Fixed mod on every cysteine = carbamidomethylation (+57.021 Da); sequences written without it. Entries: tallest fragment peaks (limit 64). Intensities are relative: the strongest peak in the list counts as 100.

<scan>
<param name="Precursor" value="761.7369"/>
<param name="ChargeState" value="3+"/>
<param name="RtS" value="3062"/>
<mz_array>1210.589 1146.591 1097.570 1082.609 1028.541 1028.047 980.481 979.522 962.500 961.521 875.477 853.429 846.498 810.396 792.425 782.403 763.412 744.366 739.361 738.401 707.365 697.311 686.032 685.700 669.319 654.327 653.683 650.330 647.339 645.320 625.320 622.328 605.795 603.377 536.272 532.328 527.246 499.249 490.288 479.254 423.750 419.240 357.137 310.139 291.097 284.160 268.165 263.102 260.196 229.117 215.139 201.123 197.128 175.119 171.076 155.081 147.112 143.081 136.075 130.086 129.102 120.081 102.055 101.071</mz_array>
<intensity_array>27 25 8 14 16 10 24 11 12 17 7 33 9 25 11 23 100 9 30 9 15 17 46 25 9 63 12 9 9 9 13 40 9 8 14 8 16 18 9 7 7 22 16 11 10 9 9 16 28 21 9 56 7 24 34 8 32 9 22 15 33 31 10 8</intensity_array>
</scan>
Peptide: DLPPDTTLLDLQN[+0.9840]N[+0.9840]KITEIK, very likely, 90%
Theoretical neutral mass: 2282.1893 Da
Bond coverage: 9 of 19
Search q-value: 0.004
Protein match: Decorin (DCN, P07585)
Location: 78-97
Order taken from the database: D1-L2, P4-L8, L9-Q12, N14-K15, T17-E18
Labelled peaks:
- imm Q, 101.071
- imm E, 102.055
- y1-H2O, 129.102
- y1-NH3, 130.086
- y1, 147.112
- a2, 201.123
- b2, 229.117
- y2, 260.196
- internal PPD, 310.139
- y7 2+, 423.750
- y4, 490.288
- y5, 603.377
- internal PPDTTL, 625.320
- y18 3+, 685.700
- y18 3+ isotope, 686.032
- y7, 846.498
- b8, 853.429
- y8, 961.521
- y17 2+, 979.522
- y18 2+, 1028.047
- y18 2+ isotope, 1028.541

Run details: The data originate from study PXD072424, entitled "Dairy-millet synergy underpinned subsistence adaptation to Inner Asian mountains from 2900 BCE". Organism: Homo sapiens. Recorded for this sample: material: dental calculus; extract: EDTA demineralization, FASP tryptic digest. Protein cleavage by trypsin. Tandem mass spectra were obtained on Q Exactive HF.